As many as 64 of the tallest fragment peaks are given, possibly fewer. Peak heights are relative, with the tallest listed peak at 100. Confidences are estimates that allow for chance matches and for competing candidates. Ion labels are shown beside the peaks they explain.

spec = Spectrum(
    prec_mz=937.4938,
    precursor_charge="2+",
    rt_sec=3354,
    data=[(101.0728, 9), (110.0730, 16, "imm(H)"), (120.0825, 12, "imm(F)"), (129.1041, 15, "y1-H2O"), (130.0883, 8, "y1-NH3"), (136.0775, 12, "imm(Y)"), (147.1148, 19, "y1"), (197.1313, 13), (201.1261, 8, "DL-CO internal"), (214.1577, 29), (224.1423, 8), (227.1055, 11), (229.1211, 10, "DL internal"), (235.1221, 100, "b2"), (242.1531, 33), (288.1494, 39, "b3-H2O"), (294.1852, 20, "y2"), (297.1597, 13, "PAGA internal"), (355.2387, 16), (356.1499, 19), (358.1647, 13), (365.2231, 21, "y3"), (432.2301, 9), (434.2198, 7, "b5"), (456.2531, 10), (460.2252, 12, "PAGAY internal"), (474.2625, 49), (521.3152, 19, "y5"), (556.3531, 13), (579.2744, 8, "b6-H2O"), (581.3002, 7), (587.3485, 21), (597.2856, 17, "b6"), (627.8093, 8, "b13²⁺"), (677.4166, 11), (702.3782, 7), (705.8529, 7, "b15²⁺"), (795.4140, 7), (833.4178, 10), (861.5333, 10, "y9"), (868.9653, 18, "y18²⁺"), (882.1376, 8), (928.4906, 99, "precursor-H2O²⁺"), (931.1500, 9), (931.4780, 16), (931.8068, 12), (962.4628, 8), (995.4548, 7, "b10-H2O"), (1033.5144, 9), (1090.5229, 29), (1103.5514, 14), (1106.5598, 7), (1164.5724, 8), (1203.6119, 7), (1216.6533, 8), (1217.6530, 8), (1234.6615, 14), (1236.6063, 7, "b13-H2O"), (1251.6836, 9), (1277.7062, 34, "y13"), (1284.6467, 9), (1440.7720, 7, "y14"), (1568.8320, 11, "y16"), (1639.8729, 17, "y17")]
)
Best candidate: HPAGAYPFGDLAGVGVAFK, probability 99%
PTMs: none | Theoretical neutral mass: 1872.9523 Da | Explained intensity: 55% | Backbone bonds with an ion: 12 of 18 | Taxon: Carnobacterium maltaromaticum | Order not fixed by the main ion series: G4-A5, P7-D10, L11-G13
Looks chimeric with: QLLQDLGREPTPEEIGAEMDLPTEK (3+, m/z 937.15): b2 242.1531, b3 355.2387, y4 474.2625, y5 587.3485, y6 702.3782, y7 833.4178, y8 962.4628, y10 1090.5229, y11 1203.6119, b11 1251.6836

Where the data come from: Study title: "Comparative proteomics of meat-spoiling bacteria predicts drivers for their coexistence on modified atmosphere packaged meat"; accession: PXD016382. Enzyme used for proteolysis: trypsin. The measurements used Q Exactive HF-X as the mass spectrometer and HCD for fragmentation.